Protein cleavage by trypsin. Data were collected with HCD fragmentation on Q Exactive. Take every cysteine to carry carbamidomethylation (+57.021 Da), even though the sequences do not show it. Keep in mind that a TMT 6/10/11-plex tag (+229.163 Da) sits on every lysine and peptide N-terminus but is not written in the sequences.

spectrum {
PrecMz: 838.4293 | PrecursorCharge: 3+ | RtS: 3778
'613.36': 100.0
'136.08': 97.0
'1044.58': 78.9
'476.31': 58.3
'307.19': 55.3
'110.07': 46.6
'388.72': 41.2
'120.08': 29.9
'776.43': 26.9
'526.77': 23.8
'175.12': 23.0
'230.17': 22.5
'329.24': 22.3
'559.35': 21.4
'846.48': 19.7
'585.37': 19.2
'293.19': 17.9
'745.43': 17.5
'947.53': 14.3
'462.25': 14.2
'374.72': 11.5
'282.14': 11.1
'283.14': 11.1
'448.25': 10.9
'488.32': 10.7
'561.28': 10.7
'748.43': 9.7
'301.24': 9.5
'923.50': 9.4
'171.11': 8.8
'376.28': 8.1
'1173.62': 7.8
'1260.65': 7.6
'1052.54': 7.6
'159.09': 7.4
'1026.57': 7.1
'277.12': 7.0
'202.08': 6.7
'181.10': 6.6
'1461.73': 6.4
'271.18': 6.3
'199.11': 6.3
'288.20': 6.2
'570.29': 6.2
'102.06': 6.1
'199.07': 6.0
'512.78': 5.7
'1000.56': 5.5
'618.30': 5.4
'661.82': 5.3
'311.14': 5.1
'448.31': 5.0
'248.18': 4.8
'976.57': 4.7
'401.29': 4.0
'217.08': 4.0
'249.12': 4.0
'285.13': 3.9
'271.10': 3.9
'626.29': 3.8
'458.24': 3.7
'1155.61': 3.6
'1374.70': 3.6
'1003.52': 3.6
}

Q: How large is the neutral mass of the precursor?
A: Multiplying (m/z − 1.00728) by 3 gives a neutral mass of 2512.266 Da.

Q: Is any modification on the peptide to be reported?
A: No, there is none to report.

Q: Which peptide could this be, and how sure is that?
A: VFHYFESNSEPTTWASIIR
P(correct): 0.99

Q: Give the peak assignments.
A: 102.06 = imm. E, 110.07 = imm. H, 120.08 = imm. F, 136.08 = imm. Y, 159.09 = imm. W, 171.11 = internal-PT-CO, 175.12 = y1, 181.10 = internal-PT-H2O, 199.07 = internal-ES-H2O, 199.11 = internal-PT, 202.08 = internal-SN, 217.08 = internal-ES, 230.17 = tag ion, 249.12 = internal-FE-CO, 271.18 = y2-NH3, 277.12 = internal-FE, 283.14 = internal-YF-CO, 285.13 = internal-FH, 288.20 = y2, 301.24 = a1, 307.19 = b3²⁺, 311.14 = internal-YF, 329.24 = b1, 388.72 = b4²⁺, 401.29 = y3, 448.31 = a2, 458.24 = internal-WASI, 462.25 = b5²⁺, 476.31 = b2, 488.32 = y4, 526.77 = b6²⁺, 559.35 = y5, 561.28 = b7-H2O²⁺, 570.29 = b7²⁺, 585.37 = a3, 613.36 = b3, 618.30 = b8-H2O²⁺, 661.82 = b9-H2O²⁺, 745.43 = y6, 748.43 = a4, 776.43 = b4, 846.48 = y7, 923.50 = b5, 947.53 = y8, 1026.57 = y9-H2O, 1044.58 = y9, 1052.54 = b6, 1155.61 = y10-H2O, 1173.62 = y10, 1260.65 = y11, 1374.70 = y12, 1461.73 = y13

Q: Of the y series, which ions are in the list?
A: y1, y2, y3, y4, y5, y6, y7, y8, y9, y10, y11, y12 and y13.

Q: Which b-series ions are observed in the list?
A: b1, b2, b3, b4, b5, b6 and b7.